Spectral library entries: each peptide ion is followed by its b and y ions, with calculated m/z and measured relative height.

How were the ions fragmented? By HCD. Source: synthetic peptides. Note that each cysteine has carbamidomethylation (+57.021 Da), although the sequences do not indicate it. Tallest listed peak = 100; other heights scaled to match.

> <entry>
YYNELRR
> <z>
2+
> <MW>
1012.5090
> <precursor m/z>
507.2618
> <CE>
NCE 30
mz           I(rel)       assignment
175.119      100          y1
287.177      11           y4++
327.134      40           b2
331.220      6            y2
344.198      23           y5++
425.730      52           y6++
441.177      16           b3
444.304      26           y3
570.219      12           b4
573.347      9            y4
687.390      44           y5
839.405      52           b6
850.453      13           y6

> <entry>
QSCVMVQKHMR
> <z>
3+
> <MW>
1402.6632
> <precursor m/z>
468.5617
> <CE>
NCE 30
mz           I(rel)       assignment
175.119      35           y1
216.098      4            b2
222.113      18           y3++
306.159      18           y2
350.190      5            y5++
399.724      34           y6++
443.218      60           y3
465.244      100          y7++
514.778      39           y8++
571.313      47           y4
594.794      28           y9++
638.310      19           y10++
699.372      44           y5
798.440      27           y6
929.481      21           y7

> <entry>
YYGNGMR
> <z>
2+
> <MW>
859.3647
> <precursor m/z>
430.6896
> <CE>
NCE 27
mz           I(rel)       assignment
175.119      3            y1
306.159      1            y2
327.134      5            b2
349.158      1            y6++
363.181      3            y3
384.155      1            b3
477.224      4            y4
534.245      100          y5
697.309      35           y6

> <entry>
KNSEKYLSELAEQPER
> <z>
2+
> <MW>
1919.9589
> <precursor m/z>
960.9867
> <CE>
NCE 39
mz           I(rel)       assignment
175.119      100          y1
243.145      14           b2
401.214      45           y3
459.220      12           b4
529.273      46           y4
587.315      12           b5
658.315      21           y5
729.353      21           y6
842.437      31           y7
971.479      13           y8
1058.511     70           y9
1171.595     58           y10
1334.659     46           y11

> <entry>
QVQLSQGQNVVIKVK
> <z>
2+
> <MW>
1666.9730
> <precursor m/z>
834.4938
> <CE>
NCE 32
mz           I(rel)       assignment
147.113      34           y1
228.134      54           b2
246.181      40           y2
356.193      75           b3
374.276      61           y3
487.360      42           y4
586.429      33           y5
656.901      10           y12++
720.930      23           y13++
799.540      21           y7
927.599      9            y8
984.620      85           y9
1112.679     34           y10
1199.711     100          y11
1312.795     57           y12
1440.853     11           y13

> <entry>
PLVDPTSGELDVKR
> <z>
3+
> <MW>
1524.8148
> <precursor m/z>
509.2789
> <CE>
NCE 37
mz           I(rel)       assignment
175.119      53           y1
201.645      11           y3++
211.144      86           b2
259.158      5            y4++
303.214      18           y2
310.213      16           b3
315.700      15           y5++
402.282      64           y3
408.732      8            y7++
425.239      91           b4
452.248      16           y8++
502.772      11           y9++
517.309      73           y4
522.292      10           b5
551.299      70           y10++
608.812      11           y11++
623.340      6            b6
630.393      62           y5
759.436      22           y6
767.393      9            b8
816.457      59           y7
896.436      4            b9
903.489      100          y8
1004.537     49           y9
1101.590     24           y10
1216.617     6            y11

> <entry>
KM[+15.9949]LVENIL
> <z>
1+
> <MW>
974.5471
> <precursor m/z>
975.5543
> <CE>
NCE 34
mz           I(rel)       assignment
276.138      69           b2
389.222      72           b3
488.290      100          b4
617.333      82           b5
731.376      70           b6
844.460      96           b7

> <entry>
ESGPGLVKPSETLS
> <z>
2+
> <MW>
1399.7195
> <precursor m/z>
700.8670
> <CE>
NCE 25
mz           I(rel)       assignment
106.050      8            y1
217.082      12           b2
219.134      91           y2
274.103      11           b3
320.182      15           y3
371.156      2            b4
428.178      9            b5
449.224      3            y4
541.262      57           b6
564.319      81           y11++
591.804      100          b12++
592.830      35           y12++
633.309      56           y6
636.346      4            y13++
640.330      78           b7
648.346      57           b13++
761.404      86           y7
768.425      19           b8
860.472      85           y8
865.478      9            b9
952.510      7            b10
973.556      15           y9
1030.578     14           y10
1081.552     30           b11
1127.631     16           y11
1182.600     80           b12
1184.652     11           y12
1295.684     3            b13

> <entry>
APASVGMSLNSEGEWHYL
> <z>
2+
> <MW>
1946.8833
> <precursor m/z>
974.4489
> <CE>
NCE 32
mz           I(rel)       assignment
169.097      92           b2
240.134      50           b3
327.166      46           b4
432.224      71           y3
483.256      20           b6
618.303      44           y4
804.367      32           y6
1020.442     26           y8
1134.485     35           y9
1247.569     24           y10
1334.601     59           y11
1465.642     24           y12
1522.663     100          y13
1708.764     22           y15

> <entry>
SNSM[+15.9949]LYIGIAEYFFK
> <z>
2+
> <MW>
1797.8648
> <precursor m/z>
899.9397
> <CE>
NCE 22
mz           I(rel)       assignment
147.113      4            y1
202.082      4            b2
289.114      4            b3
294.181      8            y2
436.150      11           b4
441.250      9            y3
549.234      19           b5
604.313      11           y4
712.297      23           b6
733.356      10           y5
755.886      6            y12++
799.402      19           y13++
804.393      35           y6
825.381      23           b7
882.403      7            b8
917.477      11           y7
974.498      100          y8
995.487      11           b9
1066.524     5            b10
1087.582     54           y9
1195.566     4            b11
1250.646     49           y10
1358.630     3            b12
1363.730     19           y11
1505.698     3            b13
1510.765     3            y12
1597.797     3            y13
1652.766     2            b14